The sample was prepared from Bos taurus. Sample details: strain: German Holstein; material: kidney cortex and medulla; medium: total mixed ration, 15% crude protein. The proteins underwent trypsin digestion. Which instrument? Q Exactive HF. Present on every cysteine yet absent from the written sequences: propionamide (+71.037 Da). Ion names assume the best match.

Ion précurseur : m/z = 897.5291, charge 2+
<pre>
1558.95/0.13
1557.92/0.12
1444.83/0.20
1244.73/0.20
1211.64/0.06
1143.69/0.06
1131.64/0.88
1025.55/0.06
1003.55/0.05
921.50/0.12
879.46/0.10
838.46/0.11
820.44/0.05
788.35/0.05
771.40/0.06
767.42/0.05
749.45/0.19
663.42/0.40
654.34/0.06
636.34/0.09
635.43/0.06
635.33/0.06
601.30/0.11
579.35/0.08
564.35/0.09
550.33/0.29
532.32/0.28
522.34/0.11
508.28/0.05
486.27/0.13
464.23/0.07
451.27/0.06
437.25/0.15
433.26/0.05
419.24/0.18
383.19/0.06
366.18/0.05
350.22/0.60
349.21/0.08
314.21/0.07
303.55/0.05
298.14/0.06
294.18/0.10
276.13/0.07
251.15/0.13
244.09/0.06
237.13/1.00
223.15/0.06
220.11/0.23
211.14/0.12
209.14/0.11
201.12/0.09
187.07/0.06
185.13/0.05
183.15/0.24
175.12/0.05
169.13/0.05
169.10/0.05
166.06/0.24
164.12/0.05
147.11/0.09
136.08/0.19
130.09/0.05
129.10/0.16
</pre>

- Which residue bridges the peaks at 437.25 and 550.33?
  Observed difference: 113.08. Matching residue: leucine or isoleucine (L/I). Residue mass: 113.08.

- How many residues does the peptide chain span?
  17 residues.

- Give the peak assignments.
  y1-H2O = 129.10 | y1-NH3 = 130.09 | y1 = 147.11 | internal-LP-CO = 183.15 | internal-LA = 185.13 | internal-IS = 201.12 | a2 = 209.14 | internal-LP = 211.14 | internal-HI-CO = 223.15 | b2 = 237.13 | internal-HI = 251.15 | y2 = 294.18 | internal-ISL = 314.21 | b3 = 350.22 | internal-PLGD = 383.19 | b4-H2O = 419.24 | b4 = 437.25 | internal-HISL = 451.27 | a5 = 522.34 | b5-H2O = 532.32 | b5 = 550.33 | y5 = 579.35 | b6 = 663.42 | y7 = 749.45 | y9 = 921.50 | y11 = 1131.64 | y12 = 1244.73 | y14 = 1444.83 | y15 = 1557.92

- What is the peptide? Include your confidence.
  VHISLLPLGDGLTLAFK
Confidence: 99%

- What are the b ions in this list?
  b2, b3, b4, b5 and b6.

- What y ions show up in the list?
  y1, y2, y5, y7, y9, y11, y12, y14 and y15.

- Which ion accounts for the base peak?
  m/z 237.13 is assigned as b2, that is, the first 2 residues (VH), charge 1+.